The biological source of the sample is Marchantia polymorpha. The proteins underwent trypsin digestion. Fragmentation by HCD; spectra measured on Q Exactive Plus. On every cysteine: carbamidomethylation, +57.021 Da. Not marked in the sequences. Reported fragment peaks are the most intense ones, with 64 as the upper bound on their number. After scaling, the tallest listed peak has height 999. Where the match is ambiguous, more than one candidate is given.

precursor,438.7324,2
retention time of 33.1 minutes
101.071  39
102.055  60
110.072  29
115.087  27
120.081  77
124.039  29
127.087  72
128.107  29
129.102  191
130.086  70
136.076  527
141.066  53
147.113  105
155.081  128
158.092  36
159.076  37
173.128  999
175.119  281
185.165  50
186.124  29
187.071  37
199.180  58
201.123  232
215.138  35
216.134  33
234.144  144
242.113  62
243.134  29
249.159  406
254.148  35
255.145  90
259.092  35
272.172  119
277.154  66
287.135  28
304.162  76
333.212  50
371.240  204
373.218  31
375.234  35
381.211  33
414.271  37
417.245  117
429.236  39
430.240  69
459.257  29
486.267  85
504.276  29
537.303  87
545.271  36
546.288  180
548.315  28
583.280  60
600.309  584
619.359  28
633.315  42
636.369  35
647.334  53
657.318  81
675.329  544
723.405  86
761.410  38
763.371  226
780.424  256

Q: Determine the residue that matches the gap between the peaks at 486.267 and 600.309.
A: Subtraction gives 114.042, which matches the residue mass of asparagine (N) (114.043).

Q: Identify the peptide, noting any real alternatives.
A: LYNDVPR
Match probability: 0.99

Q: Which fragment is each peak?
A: 136.076 [Imm-Y], 158.092 [y1-NH3], 175.119 [y1], 249.159 [a2], 255.145 [y2-NH3], 272.172 [y2], 277.154 [b2], 371.240 [y3], 486.267 [y4], 583.280 [y5-NH3], 600.309 [y5], 763.371 [y6]

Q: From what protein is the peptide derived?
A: Phosphatidylinositol N-acetylglucosaminyltransferase subunit H conserved domain-containing protein (AXG93_590s1080, A0A176VWI9), residues 470 to 476.